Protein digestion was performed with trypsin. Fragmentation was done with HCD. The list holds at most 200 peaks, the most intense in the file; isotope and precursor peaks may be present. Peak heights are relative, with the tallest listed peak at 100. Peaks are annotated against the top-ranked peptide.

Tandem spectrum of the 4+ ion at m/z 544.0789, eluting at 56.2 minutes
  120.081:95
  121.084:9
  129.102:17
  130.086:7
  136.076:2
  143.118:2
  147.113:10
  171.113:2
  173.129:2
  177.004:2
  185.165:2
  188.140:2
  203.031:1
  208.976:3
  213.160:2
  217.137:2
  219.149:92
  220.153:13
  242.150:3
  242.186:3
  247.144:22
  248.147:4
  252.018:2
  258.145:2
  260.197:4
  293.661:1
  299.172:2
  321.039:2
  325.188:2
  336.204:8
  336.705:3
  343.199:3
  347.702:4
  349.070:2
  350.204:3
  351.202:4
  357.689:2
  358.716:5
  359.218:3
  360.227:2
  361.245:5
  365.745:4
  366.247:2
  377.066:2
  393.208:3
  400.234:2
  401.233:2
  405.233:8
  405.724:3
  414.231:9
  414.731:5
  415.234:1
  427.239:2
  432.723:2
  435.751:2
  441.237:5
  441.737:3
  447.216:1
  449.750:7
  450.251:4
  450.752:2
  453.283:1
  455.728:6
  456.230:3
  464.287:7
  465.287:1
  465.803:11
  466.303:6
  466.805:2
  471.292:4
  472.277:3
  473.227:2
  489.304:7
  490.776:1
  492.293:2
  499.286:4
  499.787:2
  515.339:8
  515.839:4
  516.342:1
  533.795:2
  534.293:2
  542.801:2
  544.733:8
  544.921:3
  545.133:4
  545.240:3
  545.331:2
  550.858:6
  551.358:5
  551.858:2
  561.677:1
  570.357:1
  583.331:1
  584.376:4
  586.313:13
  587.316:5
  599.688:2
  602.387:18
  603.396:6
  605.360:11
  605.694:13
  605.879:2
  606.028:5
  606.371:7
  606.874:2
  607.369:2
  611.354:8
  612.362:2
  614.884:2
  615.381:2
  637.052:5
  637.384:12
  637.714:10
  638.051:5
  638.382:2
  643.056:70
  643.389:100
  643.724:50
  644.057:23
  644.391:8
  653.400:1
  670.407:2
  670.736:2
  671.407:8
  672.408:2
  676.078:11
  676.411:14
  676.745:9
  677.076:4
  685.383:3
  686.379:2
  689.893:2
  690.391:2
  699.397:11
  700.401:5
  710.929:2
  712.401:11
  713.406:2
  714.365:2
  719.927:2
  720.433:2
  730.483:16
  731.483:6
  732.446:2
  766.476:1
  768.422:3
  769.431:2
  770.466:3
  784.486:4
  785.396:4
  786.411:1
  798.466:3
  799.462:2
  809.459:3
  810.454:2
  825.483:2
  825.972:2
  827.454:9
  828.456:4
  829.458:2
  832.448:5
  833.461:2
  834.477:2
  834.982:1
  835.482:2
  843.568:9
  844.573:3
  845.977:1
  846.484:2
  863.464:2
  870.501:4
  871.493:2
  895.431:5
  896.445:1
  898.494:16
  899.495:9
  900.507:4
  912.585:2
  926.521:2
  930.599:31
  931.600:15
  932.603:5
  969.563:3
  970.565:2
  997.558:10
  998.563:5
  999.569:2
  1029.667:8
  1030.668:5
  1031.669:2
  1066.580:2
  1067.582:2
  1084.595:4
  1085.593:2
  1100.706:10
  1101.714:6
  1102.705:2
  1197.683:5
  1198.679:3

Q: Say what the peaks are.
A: 147.113 = y1+; 260.197 = y2+; 361.245 = y3+; 489.304 = y4+; 602.387 = y5+; 730.483 = y6+; 365.745 = y6++; 843.568 = y7+; 930.599 = y8+; 465.803 = y8++; 1029.667 = y9+; 515.339 = y9++; 1100.706 = y10+; 550.858 = y10++; 614.884 = y11++; 561.677 = y15+++; 605.360 = y16+++; 643.056 = y17+++; 676.078 = y18+++; 247.144 = b2+; 360.227 = b3+; 832.448 = b7+; 129.102 = y1-H2O+; 130.086 = y1-NH3+; 242.186 = y2-H2O+; 471.292 = y4-H2O+; 472.277 = y4-NH3+; 584.376 = y5-H2O+; 912.585 = y8-H2O+; 605.879 = y11-H2O++; 219.149 = a2+; 143.118 = int. AV-CO; 171.113 = int. AV; 185.165 = int. VL-CO; 213.160 = int. VL; 242.150 = int. IQ; 258.145 = int. AVS; 299.172 = int. ANI; 325.188 = int. IQT-H2O; 343.199 = int. IQT; 401.233 = int. LMR; 473.227 = int. MRAN; 120.081 = imm. F; 121.084 = imm. F 13C; 220.153 = a2+ 13C; 248.147 = b2+ 13C; 366.247 = y6++ 13C; 466.303 = y8++ 13C; 466.805 = y8++ 13C2; 515.839 = y9++ 13C; 516.342 = y9++ 13C2; 551.358 = y10++ 13C; 551.858 = y10++ 13C2; 603.396 = y5+ 13C; 605.694 = y16+++ 13C; 606.028 = y16+++ 13C2; 615.381 = y11++ 13C; 643.389 = y17+++ 13C; 643.724 = y17+++ 13C2; 644.057 = y17+++ 13C3; 676.411 = y18+++ 13C; 676.745 = y18+++ 13C2; 677.076 = y18+++ 13C3; 731.483 = y6+ 13C; 844.573 = y7+ 13C; 931.600 = y8+ 13C; 932.603 = y8+ 13C2; 1030.668 = y9+ 13C; 1031.669 = y9+ 13C2; 1101.714 = y10+ 13C

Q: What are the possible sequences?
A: FVLMRANIQAVSLKIQTLK
Reliability: 99%

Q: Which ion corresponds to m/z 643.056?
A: It is y17+++ at m/z 643.056: the last 17 residues (LMRANIQAVSLKIQTLK), charge 3+.

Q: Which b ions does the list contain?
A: b2, b3 and b7.